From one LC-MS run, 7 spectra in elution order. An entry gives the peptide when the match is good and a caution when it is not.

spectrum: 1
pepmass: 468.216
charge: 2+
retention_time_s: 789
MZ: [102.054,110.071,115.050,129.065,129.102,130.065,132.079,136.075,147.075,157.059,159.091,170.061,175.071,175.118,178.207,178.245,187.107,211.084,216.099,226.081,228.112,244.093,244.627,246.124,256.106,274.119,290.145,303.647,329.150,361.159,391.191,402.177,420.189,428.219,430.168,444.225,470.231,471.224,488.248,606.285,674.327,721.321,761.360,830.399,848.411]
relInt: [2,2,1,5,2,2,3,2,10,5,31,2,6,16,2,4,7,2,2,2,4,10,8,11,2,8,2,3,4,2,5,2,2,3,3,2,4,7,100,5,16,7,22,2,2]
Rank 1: SSSWPTDR
Confidence: 99%
Elemental formula: C39H58N12O15
Ion assignments:
175.118  y1
290.145  y2
391.191  y3
488.248  y4
244.627  y4 2+
674.327  y5
761.360  y6
175.071  b2
470.231  y4-H2O
471.224  y4-NH3
329.150  y5-NH3 2+
157.059  b2-H2O
244.093  b3-H2O
430.168  b4-H2O
147.075  a2
246.124  int. SW-CO
256.106  int. SW-H2O
274.119  int. SW
159.091  Imm-W

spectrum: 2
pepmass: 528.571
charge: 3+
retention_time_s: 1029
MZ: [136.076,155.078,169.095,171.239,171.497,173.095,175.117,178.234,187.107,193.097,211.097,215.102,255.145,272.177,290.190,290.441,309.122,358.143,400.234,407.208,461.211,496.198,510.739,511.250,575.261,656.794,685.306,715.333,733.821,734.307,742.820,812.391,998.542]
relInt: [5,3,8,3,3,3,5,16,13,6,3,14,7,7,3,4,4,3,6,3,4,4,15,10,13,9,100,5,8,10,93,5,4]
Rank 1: unknown

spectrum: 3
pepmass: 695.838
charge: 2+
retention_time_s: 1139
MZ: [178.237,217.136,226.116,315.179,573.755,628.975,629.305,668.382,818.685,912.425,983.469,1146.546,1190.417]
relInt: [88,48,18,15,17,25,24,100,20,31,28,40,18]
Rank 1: MIYAASQEAVASK and a sodium ion in place of a proton (+21.982 Da), position not fixed by the fragments
Confidence: 40%
Not ruled out: anything else (60%)
Ion assignments:
912.425  y9
983.469  y10
1146.546  y11
217.136  a2

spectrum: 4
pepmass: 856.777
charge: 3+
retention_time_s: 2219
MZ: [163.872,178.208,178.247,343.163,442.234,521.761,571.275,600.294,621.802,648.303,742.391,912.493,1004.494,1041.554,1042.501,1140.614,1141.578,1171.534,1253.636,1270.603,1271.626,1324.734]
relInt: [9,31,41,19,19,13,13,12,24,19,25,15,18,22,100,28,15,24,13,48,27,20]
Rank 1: RVDLYENNHTAIVEAVGPELGNR as its M+2 isotope
Confidence: 90%
Elemental formula: C110H176N34O37
Ion assignments:
742.391  y7
912.493  y9
1041.554  y10
1140.614  y11
1324.734  y13
1004.494  b8
571.275  b9 2+
621.802  b10 2+

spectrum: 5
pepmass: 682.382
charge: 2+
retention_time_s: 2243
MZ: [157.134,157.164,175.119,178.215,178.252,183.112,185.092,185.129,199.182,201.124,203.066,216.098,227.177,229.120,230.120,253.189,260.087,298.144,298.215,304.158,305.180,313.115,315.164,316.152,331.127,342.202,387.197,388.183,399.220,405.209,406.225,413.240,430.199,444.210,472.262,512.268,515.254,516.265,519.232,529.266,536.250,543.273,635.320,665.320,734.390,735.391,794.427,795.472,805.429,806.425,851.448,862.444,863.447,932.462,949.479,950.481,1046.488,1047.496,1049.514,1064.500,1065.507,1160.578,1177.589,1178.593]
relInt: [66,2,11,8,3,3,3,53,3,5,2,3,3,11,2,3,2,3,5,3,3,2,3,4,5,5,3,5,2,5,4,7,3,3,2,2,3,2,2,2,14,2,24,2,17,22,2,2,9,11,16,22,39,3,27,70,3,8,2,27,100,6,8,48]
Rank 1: ALLDVGLSSTTTGK as its M+1 isotope
Confidence: 65%
Not ruled out: anything else (35%)
Ion assignments:
305.180  y3
794.427  y8
851.448  y9
185.129  b2
298.215  b3
413.240  b4
157.134  a2
342.202  int. LLD

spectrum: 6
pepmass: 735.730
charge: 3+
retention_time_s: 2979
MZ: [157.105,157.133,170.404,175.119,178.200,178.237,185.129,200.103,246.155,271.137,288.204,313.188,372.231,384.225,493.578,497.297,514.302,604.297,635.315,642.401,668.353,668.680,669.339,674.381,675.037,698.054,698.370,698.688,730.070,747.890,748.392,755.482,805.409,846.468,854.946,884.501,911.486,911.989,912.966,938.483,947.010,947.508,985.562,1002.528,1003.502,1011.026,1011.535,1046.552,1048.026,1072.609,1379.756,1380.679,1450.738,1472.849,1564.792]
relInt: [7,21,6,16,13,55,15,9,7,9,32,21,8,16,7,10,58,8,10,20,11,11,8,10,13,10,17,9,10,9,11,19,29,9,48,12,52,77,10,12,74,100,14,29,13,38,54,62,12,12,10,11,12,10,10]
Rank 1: IAQALVDLEASSTELKPELR plus a sodium ion in place of a proton (+21.982 Da), site not determined
Confidence: 90%
Ion assignments:
175.119  y1
288.204  y2
514.302  y4
642.401  y5
755.482  y6
985.562  y8
1072.609  y9
747.890  y13 2+
805.409  y14 2+
854.946  y15 2+
911.486  y16 2+
947.010  y17 2+
1011.026  y18 2+
185.129  b2
313.188  b3
384.225  b4
1046.552  b10
938.483  y17-NH3 2+
1002.528  y18-NH3 2+
157.133  a2
200.103  int. AQ
748.392  y13 2+ 13C
911.989  y16 2+ 13C
947.508  y17 2+ 13C
1011.535  y18 2+ 13C

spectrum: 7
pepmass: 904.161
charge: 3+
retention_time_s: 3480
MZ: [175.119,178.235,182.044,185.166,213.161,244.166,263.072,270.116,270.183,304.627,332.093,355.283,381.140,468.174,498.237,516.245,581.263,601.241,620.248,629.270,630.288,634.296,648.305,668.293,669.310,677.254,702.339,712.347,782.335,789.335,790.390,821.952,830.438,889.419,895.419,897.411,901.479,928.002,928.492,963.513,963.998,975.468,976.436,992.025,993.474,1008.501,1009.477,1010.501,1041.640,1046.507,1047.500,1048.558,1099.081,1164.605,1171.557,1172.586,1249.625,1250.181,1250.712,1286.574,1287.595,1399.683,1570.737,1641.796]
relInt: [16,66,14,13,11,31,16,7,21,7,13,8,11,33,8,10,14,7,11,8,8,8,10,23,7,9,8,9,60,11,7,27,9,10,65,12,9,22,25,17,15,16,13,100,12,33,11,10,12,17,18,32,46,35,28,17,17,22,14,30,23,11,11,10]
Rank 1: LVGLMTIGAPDTQSERPPAFD[Methyl]VLLR
Confidence: 20%
Not ruled out: LVGLMTIGAPDTQSE[Methyl]RPPAFDVLLR (10%); LVGLMTIGAPDTQSER[Methyl]PPAFDVLLR (10%); anything else (60%)
Ion assignments, assuming the first:
175.119  y1
821.952  y14 2+
928.002  y16 2+
963.513  y17 2+
992.025  y18 2+
1048.558  y19 2+
1099.081  y20 2+
1164.605  y21 2+
213.161  b2
270.183  b3
185.166  a2

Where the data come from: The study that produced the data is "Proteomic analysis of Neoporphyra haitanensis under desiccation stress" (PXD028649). The sample was obtained from Pyropia haitanensis. Conditions of this sample: material: thalli; treatment: hydrated (control). The protease used was trypsin. Acquisition: HCD on Orbitrap Fusion Lumos.